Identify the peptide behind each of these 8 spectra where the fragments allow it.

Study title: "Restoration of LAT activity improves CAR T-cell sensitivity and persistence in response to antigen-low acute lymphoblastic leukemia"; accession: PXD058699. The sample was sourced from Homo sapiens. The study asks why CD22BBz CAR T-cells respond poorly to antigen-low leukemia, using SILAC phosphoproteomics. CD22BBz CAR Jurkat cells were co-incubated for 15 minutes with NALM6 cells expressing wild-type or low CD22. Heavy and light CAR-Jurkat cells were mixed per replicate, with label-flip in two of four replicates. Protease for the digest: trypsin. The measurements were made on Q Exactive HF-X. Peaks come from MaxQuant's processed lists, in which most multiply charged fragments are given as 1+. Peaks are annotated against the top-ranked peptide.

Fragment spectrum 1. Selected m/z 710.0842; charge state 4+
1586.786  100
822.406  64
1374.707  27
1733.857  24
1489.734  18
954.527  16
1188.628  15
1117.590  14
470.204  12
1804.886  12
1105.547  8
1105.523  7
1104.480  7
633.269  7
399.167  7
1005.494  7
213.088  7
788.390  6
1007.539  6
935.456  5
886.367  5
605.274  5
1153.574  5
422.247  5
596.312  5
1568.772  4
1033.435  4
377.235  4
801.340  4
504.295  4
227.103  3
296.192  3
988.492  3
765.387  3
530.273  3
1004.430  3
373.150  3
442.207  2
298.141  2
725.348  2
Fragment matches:
- 422.247: y4
- 596.312: y6 +SS
- 725.348: y7 +E
- 822.406: y8 +P
- 954.527: y9 +K[Label:2H(4)]
- 1117.590: y10 +Y
- 1188.628: y11 +A
- 1374.707: y12 +W
- 1489.734: y13 +D
- 1586.786: y14 +P
- 1733.857: y15 +F
- 1804.886: y16 +A
- 886.367: b8
- 1033.435: b9 +F
- 1104.480: b10 +A
- 1568.772: y14-H2O
- 788.390: b8-H3PO4
- 935.456: b9-H3PO4
- 1153.574: b11-H3PO4
- 213.088: int(PD)
- 227.103: int(PE)
- 296.192: int(YK[Label:2H(4)])
- 373.150: int(DWA)
- 399.167: int(PDW)
- 470.204: int(PDWA)
- 633.269: int(PDWAY)
- 765.387: int(PDWAYK[Label:2H(4)])
ID: MK[Label:2H(4)]T[Phospho]PADTGFAFPDWAYK[Label:2H(4)]PESSPGSR[Label:13C(6)]
Probability: 85%
Next best: MK[Label:2H(4)]TPADT[Phospho]GFAFPDWAYK[Label:2H(4)]PESSPGSR[Label:13C(6)] - 15%
Too few site-determining ions to place the modification firmly.
Modified residues: a SILAC label on K2, phosphorylation on T3, a SILAC label on K17 and a heavy SILAC label on R25 | Chemical formula: C118[13C]6H172[2H]8N31O41PS | Source protein: ETS domain-containing transcription factor ERF (ERF, P50548) | Stretches of unproven order: M1-G8, P22-R25

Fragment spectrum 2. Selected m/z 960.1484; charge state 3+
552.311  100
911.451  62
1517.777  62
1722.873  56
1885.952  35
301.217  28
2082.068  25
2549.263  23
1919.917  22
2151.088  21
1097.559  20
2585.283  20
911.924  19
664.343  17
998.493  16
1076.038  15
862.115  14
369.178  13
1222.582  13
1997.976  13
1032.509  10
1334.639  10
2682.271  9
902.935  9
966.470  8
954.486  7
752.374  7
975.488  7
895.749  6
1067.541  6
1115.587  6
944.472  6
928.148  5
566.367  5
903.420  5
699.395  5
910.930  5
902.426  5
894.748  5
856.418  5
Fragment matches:
- 552.311: y4
- 911.451: y7 +PFD
- 998.493: y8 +S
- 1222.582: y10 +SH
- 1517.777: y13 +PVV
- 1885.952: y17
- 2082.068: y19 +PV
- 2549.263: y23
- 2151.088: y20-H3PO4
- 1076.038: y20-H3PO4++
- 699.395: b7-H3PO4
- 975.488: b9-H2O
- 1097.559: b21-H2O++
- 954.486: parent-NH3+++
- 301.217: int(PAK[Label:2H(4)])
- 369.178: int(PGVD)
- 664.343: int(PAK[Label:2H(4)]S[Phospho]PV)
ID: ESIPAK[Label:2H(4)]S[Phospho]PVPGVDPVVSHSPFDPHHR[Label:13C(6)]
Probability: 85%
Modified residues: a SILAC label on K6, phosphorylation on S7 and a heavy SILAC label on R26 | Chemical formula: C119[13C]6H187[2H]4N36O40P | Source protein: Nuclear receptor corepressor 1 (NCOR1, O75376) | Stretches of unproven order: E1-I3, P4-S7, P8-V9, P10-D13, P14-V16, S17-H18, P20-D22, P23-R26

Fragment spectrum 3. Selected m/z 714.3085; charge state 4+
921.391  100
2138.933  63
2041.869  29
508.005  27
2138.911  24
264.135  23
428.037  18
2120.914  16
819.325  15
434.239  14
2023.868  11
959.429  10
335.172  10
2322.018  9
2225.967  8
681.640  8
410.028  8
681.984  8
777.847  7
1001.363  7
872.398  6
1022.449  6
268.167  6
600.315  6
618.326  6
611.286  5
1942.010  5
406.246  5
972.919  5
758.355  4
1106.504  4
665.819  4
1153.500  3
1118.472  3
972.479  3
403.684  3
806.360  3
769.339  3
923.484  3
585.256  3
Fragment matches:
- 268.167: y2 +SR[Label:13C(6)]
- 611.286: y5 +NDN
- 758.355: y6 +F
- 872.398: y7 +N
- 959.429: y8 +S
- 1106.504: y9 +F
- 777.847: y13++
- 972.919: y17++
- 2041.869: y18 +P
- 2138.911: y19 +P
- 2225.967: y20 +S
- 769.339: y13-NH3++
- 2023.868: y18-H2O
- 2120.914: y19-H2O
- 1153.500: y21-NH3++
- 264.135: b3-H3PO4
- 335.172: b4-H3PO4
- 434.239: b5-H3PO4
- 618.326: b7-H3PO4
- 585.256: int(PPSSTD)
ID: S[Phospho]PPAVPSPPSSTDHSSHFSNFNDNSR[Label:13C(6)]
Probability: 98%
Modified residues: phosphorylation on S1 and a heavy SILAC label on R26 | Chemical formula: C111[13C]6H171N36O46P | Source protein: Probable helicase with zinc finger domain (HELZ, P42694) | Stretches of unproven order: S1-P6, S10-D13, H14-H17, N22-N24, S25-R26

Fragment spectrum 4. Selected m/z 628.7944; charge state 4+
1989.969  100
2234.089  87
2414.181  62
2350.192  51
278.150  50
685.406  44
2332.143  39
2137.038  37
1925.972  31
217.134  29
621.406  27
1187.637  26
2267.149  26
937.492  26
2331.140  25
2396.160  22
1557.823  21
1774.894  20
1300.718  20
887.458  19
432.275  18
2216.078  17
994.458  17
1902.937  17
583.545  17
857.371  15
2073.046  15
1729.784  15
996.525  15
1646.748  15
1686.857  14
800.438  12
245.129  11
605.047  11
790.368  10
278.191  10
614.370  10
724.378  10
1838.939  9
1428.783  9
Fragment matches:
- 278.191: y2 +PR[Label:13C(6)]
- 614.370: y5 +GM[Oxidation]K[Label:2H(4)]
- 685.406: y6 +A
- 800.438: y7 +D
- 937.492: y8 +H
- 1187.637: y10 +HL
- 1300.718: y11 +L
- 1428.783: y12 +Q
- 1557.823: y13 +E
- 1686.857: y14 +E
- 887.458: y15++ +S
- 1902.937: y16 +E
- 1989.969: y17 +S
- 2137.038: y18 +F
- 2234.089: y19 +P
- 2331.140: y20 +P
- 583.545: y20++++
- 621.406: y6-CH4SO
- 1838.939: y16-CH4SO
- 1925.972: y17-CH4SO
- 2073.046: y18-CH4SO
- 2216.078: y19-H2O
- 2267.149: y20-CH4SO
- 278.150: b3-H3PO4
- 857.371: b8-H3PO4
- 1729.784: b15-H3PO4
- 217.134: int(PF-CO)
- 245.129: int(PF)
- 2332.143: y20 iso1
ID: T[Phospho]PPFSESEEQLHLHDAGM[Oxidation]K[Label:2H(4)]PR[Label:13C(6)]
Probability: 90%
Next best: TPPFS[Phospho]ESEEQLHLHDAGM[Oxidation]K[Label:2H(4)]PR[Label:13C(6)] - 5%
Too few site-determining ions to place the modification firmly.
Modified residues: phosphorylation on T1, oxidation on M18, a SILAC label on K19 and a heavy SILAC label on R21 | Chemical formula: C98[13C]6H157[2H]4N30O38PS | Source protein: Isoform 2 of Coiled-coil domain-containing protein 50 (CCDC50, Q8IVM0-2) | Stretches of unproven order: H12-L13, G17-K19, P20-R21

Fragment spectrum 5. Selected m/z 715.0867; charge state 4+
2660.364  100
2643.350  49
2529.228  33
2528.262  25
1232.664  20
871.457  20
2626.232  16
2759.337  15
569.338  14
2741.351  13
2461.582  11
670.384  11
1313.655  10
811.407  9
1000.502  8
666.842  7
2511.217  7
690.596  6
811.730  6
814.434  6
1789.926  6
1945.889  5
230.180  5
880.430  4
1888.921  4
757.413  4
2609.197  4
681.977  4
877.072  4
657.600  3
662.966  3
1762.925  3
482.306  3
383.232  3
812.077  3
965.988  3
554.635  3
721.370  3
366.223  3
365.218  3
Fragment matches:
- 482.306: y4
- 569.338: y5 +S
- 670.384: y6 +T
- 757.413: y7 +S
- 814.434: y8 +G
- 871.457: y9 +G
- 1000.502: y10 +E
- 965.988: y20++
- 230.180: b2 +K[Label:2H(4)]P
- 662.966: b19+++
- 681.977: b20+++ +G
- 880.430: b18-H3PO4++
- 1888.921: b19-H3PO4
- 690.596: parent-H3PO4++++
ID: K[Label:2H(4)]PS[Phospho]GGS[Phospho]SR[Label:13C(6)]GNSR[Label:13C(6)]PGTPSAEGGSTSSTLR[Label:13C(6)]
Probability: 20%
Next best: K[Label:2H(4)]PS[Phospho]GGSS[Phospho]R[Label:13C(6)]GNSR[Label:13C(6)]PGTPSAEGGSTSSTLR[Label:13C(6)] - 15%; K[Label:2H(4)]PSGGS[Phospho]S[Phospho]R[Label:13C(6)]GNSR[Label:13C(6)]PGTPSAEGGSTSSTLR[Label:13C(6)] - 10%; K[Label:2H(4)]PS[Phospho]GGSSR[Label:13C(6)]GNSR[Label:13C(6)]PGT[Phospho]PSAEGGSTSSTLR[Label:13C(6)] - 10%
Too few site-determining ions to place the modification firmly.

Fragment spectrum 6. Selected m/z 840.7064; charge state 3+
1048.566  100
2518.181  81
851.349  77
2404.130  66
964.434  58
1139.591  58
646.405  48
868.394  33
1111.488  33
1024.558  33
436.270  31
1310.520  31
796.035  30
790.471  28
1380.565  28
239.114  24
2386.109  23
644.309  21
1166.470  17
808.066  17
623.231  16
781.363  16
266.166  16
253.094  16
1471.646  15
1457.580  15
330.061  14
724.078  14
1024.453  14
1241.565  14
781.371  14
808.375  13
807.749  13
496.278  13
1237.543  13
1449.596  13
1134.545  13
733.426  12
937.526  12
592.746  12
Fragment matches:
- 266.166: y2 +DK[Label:2H(4)]
- 436.270: y4 +GL
- 646.405: y6 +PL
- 733.426: y7 +S
- 790.471: y8 +G
- 937.526: y9 +F
- 1024.558: y10 +S
- 1139.591: y11 +D
- 239.114: b2 +HT
- 644.309: b5 +EYL
- 781.363: b6 +H
- 868.394: b7 +S
- 1024.453: b9-H3PO4
- 592.746: b10-H3PO4++
- 496.278: int(PLGLD)
ID: HTEYLHSS[Phospho]SC[Carbamidomethyl]VDSFGSPLGLDK[Label:2H(4)]
Probability: 50%
Next best: HTEYLHSSS[Phospho]C[Carbamidomethyl]VDSFGSPLGLDK[Label:2H(4)] - 45%
Too few site-determining ions to place the modification firmly.
Source protein: Zinc finger protein 644 (ZNF644, Q9H582)

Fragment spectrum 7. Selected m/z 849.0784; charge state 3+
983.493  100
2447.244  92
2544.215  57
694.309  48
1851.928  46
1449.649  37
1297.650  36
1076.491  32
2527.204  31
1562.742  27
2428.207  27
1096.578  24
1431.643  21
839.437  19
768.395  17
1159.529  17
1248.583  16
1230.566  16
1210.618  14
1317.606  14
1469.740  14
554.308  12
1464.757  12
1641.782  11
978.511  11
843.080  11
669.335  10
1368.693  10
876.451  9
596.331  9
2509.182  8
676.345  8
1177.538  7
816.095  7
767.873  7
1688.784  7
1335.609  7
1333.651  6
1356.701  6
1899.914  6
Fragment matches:
- 554.308: y4
- 669.335: y5 +D
- 768.395: y6 +V
- 839.437: y7 +A
- 983.493: y9 +GS
- 1096.578: y10 +L
- 1210.618: y11 +N
- 1297.650: y12 +S
- 1368.693: y13 +A
- 1469.740: y14 +T
- 1641.782: y16 +GD
- 1851.928: y18 +PL
- 694.309: b5
- 1076.491: b9
- 1177.538: b10 +T
- 1248.583: b11 +A
- 1335.609: b12 +S
- 1449.649: b13 +N
- 1562.742: b14 +L
- 596.331: b5-H3PO4
- 978.511: b9-H3PO4
- 1159.529: b10-H2O
- 1230.566: b11-H2O
- 1317.606: b12-H2O
- 1431.643: b13-H2O
- 676.345: b13-H3PO4++
- 1464.757: b14-H3PO4
- 1688.784: b16-H2O
- 843.080: parent-H2O+++
ID: R[Label:13C(6)]R[Label:13C(6)]S[Phospho]SDPLGDTASNLGSAVDELMR[Label:13C(6)]
Probability: 60%
Next best: R[Label:13C(6)]R[Label:13C(6)]SS[Phospho]DPLGDTASNLGSAVDELMR[Label:13C(6)] - 40%
Too few site-determining ions to place the modification firmly.
Source protein: E3 ubiquitin-protein ligase HUWE1 (HUWE1, Q7Z6Z7)

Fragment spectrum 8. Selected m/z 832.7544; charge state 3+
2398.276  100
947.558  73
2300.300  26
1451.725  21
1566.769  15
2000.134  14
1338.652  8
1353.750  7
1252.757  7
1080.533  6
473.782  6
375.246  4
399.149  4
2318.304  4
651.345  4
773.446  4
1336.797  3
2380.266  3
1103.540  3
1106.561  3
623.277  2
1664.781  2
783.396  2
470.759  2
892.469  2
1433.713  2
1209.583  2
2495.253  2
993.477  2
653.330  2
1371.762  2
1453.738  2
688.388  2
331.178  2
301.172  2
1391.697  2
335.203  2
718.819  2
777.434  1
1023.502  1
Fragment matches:
- 688.388: y6
- 947.558: y8 +PR[Label:13C(6)]
- 2000.134: y18
- 399.149: b3-H3PO4
- 1451.725: b13-H3PO4
ID: S[Phospho]R[Label:13C(6)]S[Phospho]PLLVTVVESDPR[Label:13C(6)]PQGQPR[Label:13C(6)]
Probability: 50%